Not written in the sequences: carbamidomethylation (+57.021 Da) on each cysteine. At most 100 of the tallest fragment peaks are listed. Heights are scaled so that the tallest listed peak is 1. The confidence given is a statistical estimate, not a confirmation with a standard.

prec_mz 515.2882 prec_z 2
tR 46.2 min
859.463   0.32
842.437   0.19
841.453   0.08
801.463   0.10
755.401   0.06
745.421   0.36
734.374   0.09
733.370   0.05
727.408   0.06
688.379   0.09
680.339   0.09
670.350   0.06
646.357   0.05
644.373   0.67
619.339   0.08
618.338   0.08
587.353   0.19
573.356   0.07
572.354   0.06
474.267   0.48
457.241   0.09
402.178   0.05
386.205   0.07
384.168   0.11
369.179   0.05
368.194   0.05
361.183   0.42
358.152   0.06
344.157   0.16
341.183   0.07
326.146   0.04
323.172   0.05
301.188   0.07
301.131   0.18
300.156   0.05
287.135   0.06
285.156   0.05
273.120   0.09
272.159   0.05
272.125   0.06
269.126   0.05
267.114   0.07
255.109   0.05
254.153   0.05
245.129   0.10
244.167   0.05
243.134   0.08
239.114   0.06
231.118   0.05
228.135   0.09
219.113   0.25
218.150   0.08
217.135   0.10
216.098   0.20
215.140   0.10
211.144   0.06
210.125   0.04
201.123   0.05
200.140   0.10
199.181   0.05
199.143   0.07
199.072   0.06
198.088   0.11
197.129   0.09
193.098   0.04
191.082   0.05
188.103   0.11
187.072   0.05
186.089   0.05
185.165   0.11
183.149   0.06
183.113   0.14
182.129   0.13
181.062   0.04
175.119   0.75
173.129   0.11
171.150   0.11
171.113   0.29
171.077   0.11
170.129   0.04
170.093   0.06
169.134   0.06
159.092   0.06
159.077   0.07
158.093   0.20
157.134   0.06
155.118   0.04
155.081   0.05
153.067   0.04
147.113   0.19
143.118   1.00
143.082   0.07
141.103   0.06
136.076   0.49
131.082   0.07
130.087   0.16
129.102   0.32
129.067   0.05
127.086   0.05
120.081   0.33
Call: GLNTGLIGER
Estimated confidence: very strong, 99%
Lower-ranked matches: n/a
Elemental formula: C43H76N14O15 | Calculated monoisotopic mass: 1028.5615 Da | Matched intensity: 52% | Bonds covered: 7 of 9 | Protein match: Alkyl hydroperoxide reductase subunit F (ahpF, B4ETU4) | Residues: 235-244 | Taxon: Proteus mirabilis | Precursor neutral mass: 1028.562 Da
Fragment ions: 175.119 -> y_1; 361.183 -> y_3; 474.267 -> y_4; 587.353 -> y_5; 644.373 -> y_6; 745.421 -> y_7; 859.463 -> y_8; 171.113 -> b_2; 285.156 -> b_3; 386.205 -> b_4; 158.093 -> y_1-NH3; 287.135 -> y_2-NH3; 344.157 -> y_3-NH3; 457.241 -> y_4-NH3; 727.408 -> y_7-H2O; 841.453 -> y_8-H2O; 842.437 -> y_8-NH3; 368.194 -> b_4-H2O; 369.179 -> b_4-NH3; 143.118 -> a_2; 131.082 -> internal TG-CO; 159.077 -> internal TG; 187.072 -> internal GE; 188.103 -> internal NT-CO; 198.088 -> internal NT-H2O; 200.140 -> internal LN-CO; 216.098 -> internal NT; 228.135 -> internal LN; 255.109 -> internal NTG-H2O; 272.159 -> internal TGL; 273.120 -> internal NTG; 300.156 -> internal IGE

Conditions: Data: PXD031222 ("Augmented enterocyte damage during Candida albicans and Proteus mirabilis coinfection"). Species listed for the study: Candida albicans and Proteus mirabilis HI4320. Conditions of this sample: strain: HI4320; medium: KBM cell culture medium; treatment: none (unconditioned medium); time: 5 h. The proteins were cleaved with trypsin. Tandem mass spectra were obtained on Q Exactive HF.